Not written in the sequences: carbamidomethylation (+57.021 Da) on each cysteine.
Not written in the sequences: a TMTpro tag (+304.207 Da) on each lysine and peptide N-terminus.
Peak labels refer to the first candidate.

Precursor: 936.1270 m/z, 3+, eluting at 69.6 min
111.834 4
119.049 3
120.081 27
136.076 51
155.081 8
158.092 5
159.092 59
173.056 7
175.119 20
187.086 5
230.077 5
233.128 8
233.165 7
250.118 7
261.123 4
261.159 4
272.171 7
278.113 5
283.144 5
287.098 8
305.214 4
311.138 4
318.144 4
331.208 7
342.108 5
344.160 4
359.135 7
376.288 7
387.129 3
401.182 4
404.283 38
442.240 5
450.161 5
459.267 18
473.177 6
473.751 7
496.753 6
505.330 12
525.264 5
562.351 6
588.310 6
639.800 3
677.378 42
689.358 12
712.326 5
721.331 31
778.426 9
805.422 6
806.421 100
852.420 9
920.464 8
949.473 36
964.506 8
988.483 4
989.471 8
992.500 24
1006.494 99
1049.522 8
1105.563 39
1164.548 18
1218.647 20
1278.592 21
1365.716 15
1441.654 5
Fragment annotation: 175.119 y1; 331.208 y3; 459.267 y4; 588.310 y5; 689.358 y6; 852.420 y7; 949.473 y8; 1006.494 y9; 1105.563 y10; 1218.647 y11; 1365.716 y12; 404.283 b1; 505.330 b2; 562.351 b3; 677.378 b4; 806.421 b5; 992.500 b6; 1049.522 b7; 1164.548 b8; 1278.592 b9; 1441.654 b10; 158.092 y1-NH3; 442.240 y4-NH3; 988.483 y9-H2O; 989.471 y9-NH3; 376.288 a1; 778.426 a5; 964.506 a6; 155.081 GP internal; 173.056 GD internal; 230.077 DN internal; 233.128 PY-CO internal; 233.165 FL-CO internal; 250.118 NY-CO internal; 261.123 PY internal; 261.159 FL internal; 278.113 NY internal; 283.144 YF-CO internal; 287.098 GDN internal; 311.138 YF internal; 318.144 GPY internal; 359.135 WGD internal; 450.161 GDNY internal; 473.177 WGDN internal; 120.081 imm(F); 136.076 imm(Y); 159.092 imm(W); 305.214 whole tag
Sequence: VTGDEWGDNYFLVGPYTEQGVR
Confidence: high
Modified residues: only the fixed ones
Elemental formula: C121[13C]7H185N29[15N]2O40
Mass error: +0.8 ppm
Share of listed intensity explained: 89%
Bonds covered: 20 of 21
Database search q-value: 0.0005
Protein: Glycogen [starch] synthase, muscle (GYS1, P13807)
Stretches of unproven order: G20-V21

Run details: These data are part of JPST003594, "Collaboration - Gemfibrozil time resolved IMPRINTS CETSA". The sample was sourced from Homo sapiens. Sample details: strain: PC3; fraction: 8. Proteolytic enzyme: trypsin. Fragmentation was carried out by HCD, with Q Exactive as the instrument.